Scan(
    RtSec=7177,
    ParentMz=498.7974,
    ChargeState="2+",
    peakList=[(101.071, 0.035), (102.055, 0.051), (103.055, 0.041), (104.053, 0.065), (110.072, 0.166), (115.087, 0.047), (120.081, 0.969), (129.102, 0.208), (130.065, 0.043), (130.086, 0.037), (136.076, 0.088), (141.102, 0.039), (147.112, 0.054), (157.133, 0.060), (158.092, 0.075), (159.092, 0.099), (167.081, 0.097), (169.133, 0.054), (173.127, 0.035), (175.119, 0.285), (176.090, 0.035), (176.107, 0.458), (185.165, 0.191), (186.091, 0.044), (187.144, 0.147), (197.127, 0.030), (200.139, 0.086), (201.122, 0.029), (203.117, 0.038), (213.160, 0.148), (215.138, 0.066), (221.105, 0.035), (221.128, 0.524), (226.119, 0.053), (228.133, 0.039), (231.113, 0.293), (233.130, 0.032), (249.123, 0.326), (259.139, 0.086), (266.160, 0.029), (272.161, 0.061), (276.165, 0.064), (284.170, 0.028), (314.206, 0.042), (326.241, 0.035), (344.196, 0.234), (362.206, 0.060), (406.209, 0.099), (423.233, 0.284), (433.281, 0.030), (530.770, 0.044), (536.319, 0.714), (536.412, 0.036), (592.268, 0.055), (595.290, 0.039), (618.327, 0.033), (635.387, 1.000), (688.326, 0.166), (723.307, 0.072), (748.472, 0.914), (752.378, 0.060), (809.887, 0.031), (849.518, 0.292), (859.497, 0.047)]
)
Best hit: FTIVLFTR, firm, 99%
Calculated mass: 995.5804 Da
Precursor mass error: -0.2 ppm
Matched intensity: 71%
Taxon: Mus musculus
Labelled peaks: {"120.08": "immonium F", "158.09": "y1-NH3", "175.12": "y1", "185.17": "int IV-CO", "187.14": "int TI-CO", "197.13": "int TI-H2O", "213.16": "int IV", "215.14": "int TI", "221.13": "a2", "231.11": "b2-H2O", "249.12": "b2", "259.14": "y2-NH3", "276.17": "y2", "314.21": "int TIV", "326.24": "int IVL", "344.20": "b3-H2O", "362.21": "b3", "406.21": "y3-NH3", "423.23": "y3", "536.32": "y4", "635.39": "y5", "748.47": "y6", "849.52": "y7"}

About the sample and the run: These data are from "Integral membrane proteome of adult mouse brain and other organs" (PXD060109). The sample derives from Mus musculus. Conditions of this sample: genotype: wild type; material: spleen; extract: integral membrane fraction (carbonate-extracted); time: adult. The proteins underwent trypsin digestion.